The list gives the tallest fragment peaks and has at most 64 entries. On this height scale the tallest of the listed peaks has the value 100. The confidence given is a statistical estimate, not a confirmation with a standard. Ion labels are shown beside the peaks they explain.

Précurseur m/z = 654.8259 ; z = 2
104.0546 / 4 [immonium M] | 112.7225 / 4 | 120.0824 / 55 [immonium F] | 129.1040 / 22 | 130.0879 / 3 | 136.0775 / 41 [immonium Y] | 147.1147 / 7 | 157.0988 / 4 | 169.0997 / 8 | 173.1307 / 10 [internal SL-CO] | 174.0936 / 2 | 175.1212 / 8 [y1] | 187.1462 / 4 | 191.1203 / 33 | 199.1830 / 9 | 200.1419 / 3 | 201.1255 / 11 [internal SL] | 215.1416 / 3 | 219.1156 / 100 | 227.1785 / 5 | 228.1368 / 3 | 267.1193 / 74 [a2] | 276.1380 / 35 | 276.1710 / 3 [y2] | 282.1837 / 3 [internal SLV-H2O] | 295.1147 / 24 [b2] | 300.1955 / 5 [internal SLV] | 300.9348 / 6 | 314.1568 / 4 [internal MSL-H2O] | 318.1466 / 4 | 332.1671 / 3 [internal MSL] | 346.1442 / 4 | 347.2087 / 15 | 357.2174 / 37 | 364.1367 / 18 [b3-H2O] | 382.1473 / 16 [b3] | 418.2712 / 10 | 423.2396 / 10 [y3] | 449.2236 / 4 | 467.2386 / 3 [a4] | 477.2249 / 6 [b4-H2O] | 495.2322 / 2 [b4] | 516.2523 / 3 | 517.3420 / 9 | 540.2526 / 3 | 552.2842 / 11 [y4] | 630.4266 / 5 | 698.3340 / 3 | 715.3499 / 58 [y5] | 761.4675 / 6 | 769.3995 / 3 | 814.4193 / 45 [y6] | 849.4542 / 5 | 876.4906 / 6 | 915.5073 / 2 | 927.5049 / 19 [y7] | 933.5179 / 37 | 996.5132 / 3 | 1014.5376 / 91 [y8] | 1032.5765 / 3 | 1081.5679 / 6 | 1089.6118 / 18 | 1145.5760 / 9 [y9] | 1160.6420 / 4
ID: YMSLVYEFTR (prob. 99%)
Mods: none
Molecular formula: C61H89N13O17S
Theoretical neutral mass: 1307.6220 Da
Error: +11.6 ppm
Matched intensity: 55%
Backbone bonds with an ion: 9 of 9
Stretches of unproven order: none
Likely interfering peptide: FAGVGDMIVATVK (2+), giving 147.11 y1 | 219.12 b2 | 276.14 b3 | 418.27 y4 | 517.34 y5 | 630.43 y6 | 761.47 y7 | 876.49 y8 | 933.52 y9 | 1089.61 y11 | 1160.64 y12

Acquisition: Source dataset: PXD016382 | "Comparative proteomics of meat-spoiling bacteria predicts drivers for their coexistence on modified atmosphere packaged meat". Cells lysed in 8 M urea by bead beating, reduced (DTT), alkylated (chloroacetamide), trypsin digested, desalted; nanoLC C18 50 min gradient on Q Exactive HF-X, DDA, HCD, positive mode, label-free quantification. Recorded for this sample: material: bacterial cells; medium: meat simulation medium; time: exponential growth phase. The digest was prepared with trypsin. The instrument in this experiment was Q Exactive HF-X; ions were fragmented by HCD.